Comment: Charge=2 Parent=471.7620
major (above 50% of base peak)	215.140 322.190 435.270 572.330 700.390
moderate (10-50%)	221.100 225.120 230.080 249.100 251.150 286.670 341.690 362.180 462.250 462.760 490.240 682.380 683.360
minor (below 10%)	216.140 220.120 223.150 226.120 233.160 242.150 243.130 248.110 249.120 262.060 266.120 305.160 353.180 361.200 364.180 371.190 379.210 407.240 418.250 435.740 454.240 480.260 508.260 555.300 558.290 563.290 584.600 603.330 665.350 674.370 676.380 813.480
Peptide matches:
1. EIQHLFR | very high
Precursor error: +1.2 ppm; Bonds covered: 5 of 6; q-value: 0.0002; Protein's organism: Rattus norvegicus
Peak annotations: {"a2": 215.140, "b2-H2O": 225.120, "IQ internal": 242.150, "b2": 243.130, "HL internal": 251.150, "y4++": 286.670, "y2-NH3": 305.160, "y2": 322.190, "b3-H2O": 353.180, "b3": 371.190, "IQH internal": 379.210, "y6++": 407.240, "y3-NH3": 418.250, "y3": 435.270, "prec-H2O++": 462.760, "a4": 480.260, "b4-H2O": 490.240, "b4": 508.260, "y4-NH3": 555.300, "y4": 572.330, "b5-H2O": 603.330, "y5-NH3": 683.360, "y5": 700.390, "y6": 813.480}

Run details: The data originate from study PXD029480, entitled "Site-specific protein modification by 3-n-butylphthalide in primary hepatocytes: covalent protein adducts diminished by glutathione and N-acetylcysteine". The sample material stems from Rattus norvegicus. Proteins were cut into peptides with trypsin. Spectra were acquired on Q Exactive HF-X.